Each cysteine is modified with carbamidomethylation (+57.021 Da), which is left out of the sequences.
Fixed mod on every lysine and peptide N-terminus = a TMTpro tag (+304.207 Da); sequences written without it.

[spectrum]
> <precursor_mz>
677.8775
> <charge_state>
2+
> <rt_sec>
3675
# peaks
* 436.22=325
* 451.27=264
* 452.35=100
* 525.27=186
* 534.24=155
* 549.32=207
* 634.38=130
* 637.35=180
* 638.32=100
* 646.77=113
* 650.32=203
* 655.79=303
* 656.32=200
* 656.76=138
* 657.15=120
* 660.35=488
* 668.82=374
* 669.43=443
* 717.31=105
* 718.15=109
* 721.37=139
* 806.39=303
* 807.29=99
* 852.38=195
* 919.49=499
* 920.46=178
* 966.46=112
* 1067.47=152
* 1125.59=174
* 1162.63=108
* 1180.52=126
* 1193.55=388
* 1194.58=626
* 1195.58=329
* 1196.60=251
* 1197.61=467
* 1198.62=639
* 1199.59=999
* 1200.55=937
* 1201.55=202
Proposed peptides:
1) MITAMNTIR [0.99]
Modified residues: only the fixed ones; Precursor error: -2.1 ppm; Bond coverage: 8 of 8; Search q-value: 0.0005; Source protein: Kelch-like ECH-associated protein 1 (KEAP1, Q14145); Taxon: Homo sapiens
Interpreted peaks:
y(5)+	634.38
y(7)+ +TA	806.39
y(8)+ +I	919.49
b(1)+ +M	436.22
b(2)+ +I	549.32
b(3)+ +T	650.32
b(4)+ +A	721.37
b(5)+ +M	852.38
b(6)+ +N	966.46
b(7)+ +T	1067.47
b(8)+ +I	1180.52
y(8)-H2O++	451.27
b(8)-H2O+	1162.63
p-H2O++	668.82
y(7)+ isotope	807.29
y(8)+ isotope	920.46

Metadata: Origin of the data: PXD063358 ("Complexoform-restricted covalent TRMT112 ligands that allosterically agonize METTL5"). Organism(s): Homo sapiens. Conditions of this sample: strain: Ramos; material: cells; extract: streptavidin enrichment of probe-labelled proteins (protein-directed ABPP); method: TMT multiplex, MS3, Orbitrap; multiplexed conditions: DMSO or competitors FWG-1A, FWG-1B, FWG-2A, FWG-2B (50 µM, 3 h) followed by alkyne probes FWG-3A, FWG-3B, FWG-4A, FWG-4B (10 µM, 1 h); fraction: 10. Digested with trypsin. Which fragmentation method? CID. Fragments were measured at unit resolution, so match them within 0.5 m/z.